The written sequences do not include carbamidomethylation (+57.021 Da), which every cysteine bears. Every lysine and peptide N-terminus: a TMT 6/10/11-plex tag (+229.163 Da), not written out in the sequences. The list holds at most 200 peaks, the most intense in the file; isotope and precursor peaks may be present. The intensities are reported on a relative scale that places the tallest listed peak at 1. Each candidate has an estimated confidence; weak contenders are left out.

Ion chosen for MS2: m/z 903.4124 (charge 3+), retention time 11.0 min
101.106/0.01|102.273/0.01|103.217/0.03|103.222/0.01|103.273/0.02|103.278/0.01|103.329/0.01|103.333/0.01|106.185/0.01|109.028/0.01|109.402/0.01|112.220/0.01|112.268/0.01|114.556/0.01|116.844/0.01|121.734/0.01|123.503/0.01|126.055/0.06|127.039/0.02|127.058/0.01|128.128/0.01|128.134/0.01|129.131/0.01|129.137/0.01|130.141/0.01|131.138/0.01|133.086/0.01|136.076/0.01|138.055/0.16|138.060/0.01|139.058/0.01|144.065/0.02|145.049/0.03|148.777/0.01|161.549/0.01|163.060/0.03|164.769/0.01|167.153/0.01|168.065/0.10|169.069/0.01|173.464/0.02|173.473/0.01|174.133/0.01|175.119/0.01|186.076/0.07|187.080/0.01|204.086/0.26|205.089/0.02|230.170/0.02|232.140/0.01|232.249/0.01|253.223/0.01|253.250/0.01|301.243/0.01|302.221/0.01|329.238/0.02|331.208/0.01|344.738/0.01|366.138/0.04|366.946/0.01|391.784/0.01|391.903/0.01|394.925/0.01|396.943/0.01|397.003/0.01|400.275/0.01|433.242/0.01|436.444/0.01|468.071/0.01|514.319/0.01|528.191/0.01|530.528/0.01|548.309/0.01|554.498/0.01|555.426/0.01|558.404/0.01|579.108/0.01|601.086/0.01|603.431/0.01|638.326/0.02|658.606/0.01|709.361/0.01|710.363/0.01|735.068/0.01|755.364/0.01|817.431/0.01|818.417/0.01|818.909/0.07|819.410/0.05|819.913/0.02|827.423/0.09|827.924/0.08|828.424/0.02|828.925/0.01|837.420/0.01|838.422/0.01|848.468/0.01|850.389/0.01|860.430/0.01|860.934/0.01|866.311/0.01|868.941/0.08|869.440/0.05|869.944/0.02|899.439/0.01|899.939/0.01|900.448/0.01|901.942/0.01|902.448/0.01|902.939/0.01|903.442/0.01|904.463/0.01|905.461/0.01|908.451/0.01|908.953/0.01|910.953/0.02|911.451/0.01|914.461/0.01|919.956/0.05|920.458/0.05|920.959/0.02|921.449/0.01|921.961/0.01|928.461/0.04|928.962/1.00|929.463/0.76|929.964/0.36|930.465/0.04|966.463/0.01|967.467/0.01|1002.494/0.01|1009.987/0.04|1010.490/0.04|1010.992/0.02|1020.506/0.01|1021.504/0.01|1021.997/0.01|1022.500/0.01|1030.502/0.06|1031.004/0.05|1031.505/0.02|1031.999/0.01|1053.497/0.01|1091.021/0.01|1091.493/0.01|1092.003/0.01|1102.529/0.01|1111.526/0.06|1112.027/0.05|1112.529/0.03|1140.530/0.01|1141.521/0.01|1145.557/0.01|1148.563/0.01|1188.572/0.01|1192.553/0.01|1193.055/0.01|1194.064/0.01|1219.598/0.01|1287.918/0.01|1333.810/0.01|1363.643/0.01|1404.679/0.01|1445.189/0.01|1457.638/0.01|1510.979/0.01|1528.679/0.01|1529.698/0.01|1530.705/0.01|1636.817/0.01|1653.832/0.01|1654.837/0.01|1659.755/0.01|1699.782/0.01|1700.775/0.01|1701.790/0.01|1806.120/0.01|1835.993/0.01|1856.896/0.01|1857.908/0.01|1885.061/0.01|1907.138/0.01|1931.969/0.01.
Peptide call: VAN(+1054.37)SSEQAGSYVGR - probable
Modifications: an N-glycan of composition HexNAc2Hex4 on N3 | Formula: C106[13C]4H179N22[15N]O55 | Calculated mass: 2707.2021 Da | Precursor error: +4.9 ppm | Protein match: Hydrolase-like protein (CTHT_0049390, G0SB94) | Observed mass: 2707.215 Da | Order not shown by the fragments: A2-E6, G9-R14
Annotated peaks: 638.326 y6+, 709.361 y7+, 837.420 y8+, 329.238 b1+, 928.461 b7-NH3+, 138.055 HexNAc fragment, 144.065 HexNAc fragment, 168.065 HexNAc-2H2O, 186.076 HexNAc-H2O, 204.086 HexNAc, 366.138 HexHexNAc, 827.423 Y0++, 928.962 Y1++, 1030.502 Y2++, 1111.526 Y3++, 1653.832 Y0+, 230.170 intact tag, 128.128 reporter, 128.134 reporter, 129.131 reporter, 129.137 reporter, 130.141 reporter, 131.138 reporter, 139.058 HexNAc fragment 13C, 169.069 HexNAc-2H2O 13C, 187.080 HexNAc-H2O 13C, 205.089 HexNAc 13C, 710.363 y7+ 13C, 827.924 Y0++ 13C, 828.424 Y0++ 13C2, 828.925 Y0++ 13C3, 838.422 y8+ 13C, 929.463 Y1++ 13C, 929.964 Y1++ 13C2, 930.465 Y1++ 13C3, 1031.004 Y2++ 13C, 1031.505 Y2++ 13C2, 1031.999 Y2++ 13C3, 1112.027 Y3++ 13C, 1112.529 Y3++ 13C2, 1654.837 Y0+ 13C

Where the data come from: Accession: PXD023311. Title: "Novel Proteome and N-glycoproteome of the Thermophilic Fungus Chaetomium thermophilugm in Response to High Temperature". The sample under study is from Thermochaetoides thermophila. Conditions of this sample: strain: CGMCC 3.17990; material: mycelium; medium: CCM medium; time: 3 days growth; temperature: 30, 50 and 55 °C mixed in one TMT set; fraction: 13. Digestion was done with trypsin. Mass spectrometer Q Exactive Plus, fragmentation HCD.